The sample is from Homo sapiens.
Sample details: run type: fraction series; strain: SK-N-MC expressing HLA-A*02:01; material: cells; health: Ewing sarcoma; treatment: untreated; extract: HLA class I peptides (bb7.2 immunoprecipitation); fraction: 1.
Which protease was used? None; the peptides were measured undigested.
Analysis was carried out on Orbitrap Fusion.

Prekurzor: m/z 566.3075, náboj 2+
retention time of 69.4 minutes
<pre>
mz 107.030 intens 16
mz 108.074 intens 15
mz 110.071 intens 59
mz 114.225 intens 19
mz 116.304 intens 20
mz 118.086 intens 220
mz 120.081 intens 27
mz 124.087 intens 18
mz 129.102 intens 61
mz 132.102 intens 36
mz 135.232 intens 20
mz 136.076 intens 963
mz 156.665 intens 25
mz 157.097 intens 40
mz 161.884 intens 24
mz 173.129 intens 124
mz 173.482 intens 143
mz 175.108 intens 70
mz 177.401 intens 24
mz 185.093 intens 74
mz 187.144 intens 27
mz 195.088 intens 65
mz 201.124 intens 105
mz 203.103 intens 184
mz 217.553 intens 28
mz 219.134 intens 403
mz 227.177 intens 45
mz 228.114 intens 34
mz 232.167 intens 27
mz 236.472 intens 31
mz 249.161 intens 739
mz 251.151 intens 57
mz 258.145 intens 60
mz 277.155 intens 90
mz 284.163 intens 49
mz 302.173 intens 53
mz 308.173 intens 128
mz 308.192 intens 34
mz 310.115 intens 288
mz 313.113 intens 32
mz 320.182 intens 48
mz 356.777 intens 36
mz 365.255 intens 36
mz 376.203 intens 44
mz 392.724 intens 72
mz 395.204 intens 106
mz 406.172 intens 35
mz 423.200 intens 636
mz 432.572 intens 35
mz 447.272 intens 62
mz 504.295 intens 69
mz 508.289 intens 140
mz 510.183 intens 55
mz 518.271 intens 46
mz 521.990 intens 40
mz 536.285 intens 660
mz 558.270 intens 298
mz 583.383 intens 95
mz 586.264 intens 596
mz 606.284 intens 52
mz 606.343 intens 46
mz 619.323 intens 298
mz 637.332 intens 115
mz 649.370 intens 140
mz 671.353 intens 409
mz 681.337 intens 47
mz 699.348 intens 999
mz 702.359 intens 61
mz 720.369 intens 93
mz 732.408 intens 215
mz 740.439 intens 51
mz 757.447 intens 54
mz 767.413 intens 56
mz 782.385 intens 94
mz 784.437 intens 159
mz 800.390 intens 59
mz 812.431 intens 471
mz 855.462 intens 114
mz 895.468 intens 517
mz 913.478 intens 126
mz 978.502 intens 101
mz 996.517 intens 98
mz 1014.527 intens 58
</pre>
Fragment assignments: y1 +V at 118.086; y2 +T at 219.134; y3 +T at 320.182; y7 at 740.439; y8 +D at 855.462; b2 +YL at 277.155; b5 +DGH at 586.264; b6 +L at 699.348; b7 +I at 812.431; b8 +T at 913.478; b9 +T at 1014.527; y2-H2O at 201.124; y3-H2O at 302.173; b6-H2O at 681.337; b8-H2O at 895.468; b9-H2O at 996.517; a2 at 249.161; a5 at 558.270; a6 at 671.353; a7 at 784.437; int. TT-CO at 175.108; int. TT-H2O at 185.093; int. GH at 195.088; int. TT at 203.103; int. LI at 227.177; int. HL at 251.151; int. GHL at 308.173; int. DGH at 310.115; int. LDGH at 423.200; immonium H at 110.071; immonium Y at 136.076
Top hit: YLDGHLITTV (0.99)
Molecular formula: C52H82N12O16 | Monoisotopic mass: 1130.5972 Da | Intensity explained: 68% | Backbone bonds with an ion: 7 of 9 | Protein match: NAD kinase (NADK, O95544) | Protein positions: 302-311 | Observed mass: 1130.600 Da | Order taken from the database: Y1-L2, G4-H5